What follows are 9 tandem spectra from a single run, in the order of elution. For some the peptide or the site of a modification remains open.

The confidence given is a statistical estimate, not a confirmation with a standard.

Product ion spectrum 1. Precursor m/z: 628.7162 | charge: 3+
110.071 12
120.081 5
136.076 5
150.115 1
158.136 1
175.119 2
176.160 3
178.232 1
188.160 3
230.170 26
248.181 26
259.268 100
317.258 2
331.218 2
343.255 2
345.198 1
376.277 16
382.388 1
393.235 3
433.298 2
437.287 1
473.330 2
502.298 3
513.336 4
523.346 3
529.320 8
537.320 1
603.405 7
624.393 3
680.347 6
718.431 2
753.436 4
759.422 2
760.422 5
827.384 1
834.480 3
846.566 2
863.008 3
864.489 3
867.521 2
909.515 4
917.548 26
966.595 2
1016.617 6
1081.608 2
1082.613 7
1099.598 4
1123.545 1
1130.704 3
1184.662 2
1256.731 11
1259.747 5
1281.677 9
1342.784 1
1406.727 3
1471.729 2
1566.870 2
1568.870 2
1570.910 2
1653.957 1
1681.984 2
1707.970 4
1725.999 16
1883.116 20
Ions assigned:
m/z 376.277: y1
m/z 523.346: y2
m/z 624.393: y3
m/z 753.436: y4
m/z 331.218: b1
m/z 917.548: b4
m/z 1016.617: b5
m/z 120.081: F immonium
m/z 230.170: whole tag
Best hit: (+229.16)-TK(+229.16)NDVIETFK(+229.16) via the M+2 peak
Est. probability: 0.99
Explained intensity: 22% | Bond coverage: 7 of 9 | Neutral mass: 1883.127 Da (M+2 peak)

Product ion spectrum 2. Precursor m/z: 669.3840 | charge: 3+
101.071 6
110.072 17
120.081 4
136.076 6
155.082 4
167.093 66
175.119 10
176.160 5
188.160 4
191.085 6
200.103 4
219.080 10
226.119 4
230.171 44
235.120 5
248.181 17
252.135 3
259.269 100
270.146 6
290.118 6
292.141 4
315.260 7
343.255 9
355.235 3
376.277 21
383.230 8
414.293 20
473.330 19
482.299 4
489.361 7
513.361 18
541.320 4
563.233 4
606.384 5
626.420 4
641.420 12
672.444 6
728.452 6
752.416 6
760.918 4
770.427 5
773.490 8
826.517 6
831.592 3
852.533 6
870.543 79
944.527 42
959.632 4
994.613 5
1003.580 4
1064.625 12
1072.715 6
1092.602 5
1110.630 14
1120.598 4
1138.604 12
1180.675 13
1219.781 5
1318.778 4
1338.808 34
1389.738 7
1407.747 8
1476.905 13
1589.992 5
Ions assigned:
m/z 376.277: y1
m/z 473.330: y2
m/z 959.632: y4
m/z 1072.715: y5
m/z 1219.781: y6
m/z 219.080: b2
m/z 290.118: b3
m/z 155.082: b2-CH4SO
m/z 226.119: b3-CH4SO
m/z 191.085: a2
m/z 1003.580: p 2+
m/z 101.071: Q immonium
m/z 120.081: F immonium
m/z 230.171: whole tag
Best hit: M(+15.99)AAQIGAQFLEK(+229.16)PK(+229.16)
Est. probability: 0.75
Other contenders: anything else, probability 0.25
Neutral mass: 2005.130 Da

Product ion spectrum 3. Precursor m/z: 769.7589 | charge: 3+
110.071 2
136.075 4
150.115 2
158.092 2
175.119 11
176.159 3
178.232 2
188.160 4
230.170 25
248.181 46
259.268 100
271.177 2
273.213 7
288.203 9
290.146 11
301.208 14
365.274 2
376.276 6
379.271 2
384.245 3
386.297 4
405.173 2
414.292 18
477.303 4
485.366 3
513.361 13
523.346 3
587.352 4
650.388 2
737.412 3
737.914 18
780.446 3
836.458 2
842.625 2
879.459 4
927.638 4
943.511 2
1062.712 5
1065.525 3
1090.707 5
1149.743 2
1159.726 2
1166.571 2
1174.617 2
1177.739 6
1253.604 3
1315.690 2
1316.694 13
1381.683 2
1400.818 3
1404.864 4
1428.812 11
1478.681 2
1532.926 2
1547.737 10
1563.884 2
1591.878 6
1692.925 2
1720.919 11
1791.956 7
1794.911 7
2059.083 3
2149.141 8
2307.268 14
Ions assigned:
m/z 175.119: y1
m/z 290.146: y2
m/z 405.173: y3
m/z 379.271: b3 2+
m/z 927.638: b5
m/z 1090.707: b6
m/z 1177.739: b7
m/z 1404.864: b9
m/z 1532.926: b10
m/z 158.092: y1-NH3
m/z 1159.726: b7-H2O
m/z 1062.712: a6
m/z 1149.743: a7
m/z 2307.268: p
m/z 136.075: Y immonium
m/z 230.170: whole tag
Best hit: (+229.16)-GK(+229.16)LLGYSINQQIEN(+0.98)DR
Est. probability: 0.90
Explained intensity: 21% | Bond coverage: 9 of 15 | Neutral mass: 2306.255 Da

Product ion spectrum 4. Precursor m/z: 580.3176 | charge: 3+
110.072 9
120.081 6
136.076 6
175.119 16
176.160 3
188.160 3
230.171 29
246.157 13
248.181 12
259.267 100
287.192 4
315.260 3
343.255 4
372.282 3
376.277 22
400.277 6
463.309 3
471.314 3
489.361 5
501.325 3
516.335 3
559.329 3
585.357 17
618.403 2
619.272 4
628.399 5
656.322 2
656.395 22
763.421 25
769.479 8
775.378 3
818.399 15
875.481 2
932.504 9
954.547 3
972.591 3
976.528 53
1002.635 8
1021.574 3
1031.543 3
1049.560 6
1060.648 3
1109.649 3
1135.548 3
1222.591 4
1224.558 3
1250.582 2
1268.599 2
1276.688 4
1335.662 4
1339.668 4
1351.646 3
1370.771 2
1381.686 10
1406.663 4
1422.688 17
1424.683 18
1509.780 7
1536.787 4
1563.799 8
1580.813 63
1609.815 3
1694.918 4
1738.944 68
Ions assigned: nothing assigned
Best hit: no peptide assigned
Neutral mass: 1737.931 Da

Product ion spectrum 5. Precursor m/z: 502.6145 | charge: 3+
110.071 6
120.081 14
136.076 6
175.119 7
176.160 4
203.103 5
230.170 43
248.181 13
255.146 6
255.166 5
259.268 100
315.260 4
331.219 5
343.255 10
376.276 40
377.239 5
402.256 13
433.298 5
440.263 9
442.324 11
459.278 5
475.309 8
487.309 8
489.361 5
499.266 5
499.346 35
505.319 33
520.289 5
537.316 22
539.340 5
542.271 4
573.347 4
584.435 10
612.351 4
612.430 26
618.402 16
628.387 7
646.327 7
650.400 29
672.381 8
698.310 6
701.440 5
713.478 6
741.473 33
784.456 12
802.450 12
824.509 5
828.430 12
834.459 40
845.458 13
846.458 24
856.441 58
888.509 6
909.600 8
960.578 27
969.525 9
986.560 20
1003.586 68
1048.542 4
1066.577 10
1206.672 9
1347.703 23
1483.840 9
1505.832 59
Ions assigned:
m/z 175.119: y1
m/z 440.263: y4
m/z 537.316: y5
m/z 650.400: y6
m/z 377.239: b1
m/z 856.441: b5
m/z 969.525: b6
m/z 1066.577: b7
m/z 255.146: y2-NH3
m/z 520.289: y5-NH3
m/z 1505.832: p
m/z 120.081: F immonium
m/z 230.170: whole tag
Best hit: (+229.16)-FQLTDIPPAPR with a sodium ion in place of a proton (+21.982 Da) (unlocalised)
Est. probability: 0.90
Neutral mass: 1504.822 Da

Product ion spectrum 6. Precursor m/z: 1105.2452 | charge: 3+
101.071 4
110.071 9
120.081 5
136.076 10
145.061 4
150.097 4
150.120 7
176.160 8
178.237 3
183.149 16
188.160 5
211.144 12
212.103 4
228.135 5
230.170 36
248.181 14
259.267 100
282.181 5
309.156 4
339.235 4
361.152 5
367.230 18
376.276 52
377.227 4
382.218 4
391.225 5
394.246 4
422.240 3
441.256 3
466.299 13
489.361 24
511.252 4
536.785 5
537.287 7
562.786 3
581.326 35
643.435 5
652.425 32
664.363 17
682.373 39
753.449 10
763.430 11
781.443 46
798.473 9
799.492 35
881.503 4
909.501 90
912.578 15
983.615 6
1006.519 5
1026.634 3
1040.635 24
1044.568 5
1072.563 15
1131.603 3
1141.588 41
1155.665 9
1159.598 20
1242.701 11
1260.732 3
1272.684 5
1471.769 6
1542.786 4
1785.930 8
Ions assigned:
m/z 376.276: y1
m/z 489.361: y2
m/z 652.425: y3
m/z 799.492: y4
m/z 912.578: y5
m/z 983.615: y6
m/z 1040.635: y7
m/z 1155.665: y8
m/z 1242.701: y9
m/z 1471.769: y12
m/z 367.230: b1
m/z 466.299: b2
m/z 581.326: b3
m/z 682.373: b4
m/z 781.443: b5
m/z 391.225: b5 2+
m/z 909.501: b6
m/z 1072.563: b7
m/z 536.785: b7 2+
m/z 1159.598: b8
m/z 1272.684: b9
m/z 664.363: b4-H2O
m/z 763.430: b5-H2O
m/z 382.218: b5-H2O 2+
m/z 1141.588: b8-H2O
m/z 339.235: a1
m/z 753.449: a5
m/z 881.503: a6
m/z 1044.568: a7
m/z 1131.603: a8
m/z 145.061: internal GS
m/z 183.149: internal PL-CO
m/z 211.144: internal PL
m/z 228.135: internal VQ
m/z 282.181: internal PLA
m/z 511.252: internal PLAGGD
m/z 101.071: Q immonium
m/z 110.071: H immonium
m/z 120.081: F immonium
m/z 136.076: Y immonium
m/z 230.170: whole tag
m/z 537.287: b7 2+ isotope
Best hit: (+229.16)-HVDTVQYSLGSGSPLAGGDSN(+0.98)GALFYIK(+229.16) via the M+1 peak
Est. probability: 0.90
Explained intensity: 77% | Bond coverage: 19 of 27 | Neutral mass: 3312.714 Da (M+1 peak)

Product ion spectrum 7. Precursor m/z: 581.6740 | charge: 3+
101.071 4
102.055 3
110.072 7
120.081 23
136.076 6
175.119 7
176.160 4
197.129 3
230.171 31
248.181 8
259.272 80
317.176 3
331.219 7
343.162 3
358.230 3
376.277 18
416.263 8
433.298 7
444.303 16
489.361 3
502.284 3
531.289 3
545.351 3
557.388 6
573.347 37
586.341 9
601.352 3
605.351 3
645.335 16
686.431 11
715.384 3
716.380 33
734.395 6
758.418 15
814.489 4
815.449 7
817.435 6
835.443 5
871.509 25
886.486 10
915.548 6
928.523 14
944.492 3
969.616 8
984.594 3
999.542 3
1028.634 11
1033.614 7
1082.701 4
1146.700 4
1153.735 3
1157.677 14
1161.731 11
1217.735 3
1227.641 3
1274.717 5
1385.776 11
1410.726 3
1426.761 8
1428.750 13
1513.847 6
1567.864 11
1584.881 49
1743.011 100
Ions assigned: nothing assigned
Best hit: no peptide assigned
Neutral mass: 1742.000 Da

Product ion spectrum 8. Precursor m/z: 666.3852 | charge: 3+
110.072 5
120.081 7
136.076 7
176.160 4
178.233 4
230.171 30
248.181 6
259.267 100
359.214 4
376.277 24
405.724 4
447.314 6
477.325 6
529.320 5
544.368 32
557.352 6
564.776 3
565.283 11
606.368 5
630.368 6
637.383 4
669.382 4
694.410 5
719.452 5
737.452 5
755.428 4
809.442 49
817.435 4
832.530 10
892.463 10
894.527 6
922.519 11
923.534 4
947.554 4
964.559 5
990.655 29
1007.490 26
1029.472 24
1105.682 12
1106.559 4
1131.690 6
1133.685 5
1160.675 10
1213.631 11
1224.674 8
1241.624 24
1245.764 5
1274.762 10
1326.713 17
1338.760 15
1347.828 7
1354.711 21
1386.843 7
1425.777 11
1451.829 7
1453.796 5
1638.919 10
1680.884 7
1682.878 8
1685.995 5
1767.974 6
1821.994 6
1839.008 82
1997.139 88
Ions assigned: nothing assigned
Best hit: none found
Neutral mass: 1996.134 Da

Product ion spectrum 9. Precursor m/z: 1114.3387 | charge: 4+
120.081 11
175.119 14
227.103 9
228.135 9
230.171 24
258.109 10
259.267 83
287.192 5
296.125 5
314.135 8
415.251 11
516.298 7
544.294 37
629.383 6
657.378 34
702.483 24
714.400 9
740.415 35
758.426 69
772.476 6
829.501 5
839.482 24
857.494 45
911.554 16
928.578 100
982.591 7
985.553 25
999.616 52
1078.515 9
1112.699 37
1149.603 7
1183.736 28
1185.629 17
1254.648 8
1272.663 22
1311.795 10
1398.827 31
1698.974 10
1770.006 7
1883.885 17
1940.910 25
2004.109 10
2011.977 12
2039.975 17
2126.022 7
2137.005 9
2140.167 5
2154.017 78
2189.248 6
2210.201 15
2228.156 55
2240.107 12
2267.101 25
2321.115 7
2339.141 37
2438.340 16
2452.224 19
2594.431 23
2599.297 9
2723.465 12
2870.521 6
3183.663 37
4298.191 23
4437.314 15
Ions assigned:
m/z 175.119: y1
m/z 702.483: y4
m/z 928.578: y6
m/z 999.616: y7
m/z 1112.699: y8
m/z 1183.736: y9
m/z 1311.795: y10
m/z 1398.827: y11
m/z 1698.974: y15
m/z 1770.006: y16
m/z 2004.109: y18
m/z 287.192: b1
m/z 415.251: b2
m/z 544.294: b3
m/z 657.378: b4
m/z 758.426: b5
m/z 857.494: b6
m/z 985.553: b7
m/z 1185.629: b9
m/z 1272.663: b10
m/z 1883.885: b15
m/z 1940.910: b16
m/z 2039.975: b17
m/z 2154.017: b18
m/z 2267.101: b19
m/z 911.554: y6-NH3
m/z 982.591: y7-NH3
m/z 740.415: b5-H2O
m/z 839.482: b6-H2O
m/z 1254.648: b10-H2O
m/z 2137.005: b18-NH3
m/z 2321.115: b20-NH3
m/z 516.298: a3
m/z 629.383: a4
m/z 829.501: a6
m/z 2011.977: a17
m/z 2126.022: a18
m/z 227.103: internal PE
m/z 228.135: internal VQ
m/z 258.109: internal QE
m/z 120.081: F immonium
m/z 230.171: whole tag
Best hit: (+229.16)-GQELTVQEASPESFEGVNIALFSAGGSVSQALAPEAVK(+229.16)R plus a sodium ion in place of a proton (+21.982 Da), site not determined
Est. probability: 0.90
Neutral mass: 4453.326 Da

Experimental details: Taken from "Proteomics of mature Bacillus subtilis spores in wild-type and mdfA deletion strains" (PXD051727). The analysed material came from Bacillus subtilis PY79. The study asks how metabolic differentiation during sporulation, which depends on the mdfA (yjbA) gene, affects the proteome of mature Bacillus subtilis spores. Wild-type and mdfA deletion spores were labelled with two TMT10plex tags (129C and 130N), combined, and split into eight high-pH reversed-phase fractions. The sample: strain: PY79; material: mature spores; extract: high pH reversed-phase peptide fraction; fraction: 5. The protease here was trypsin. Instrument = Orbitrap Fusion.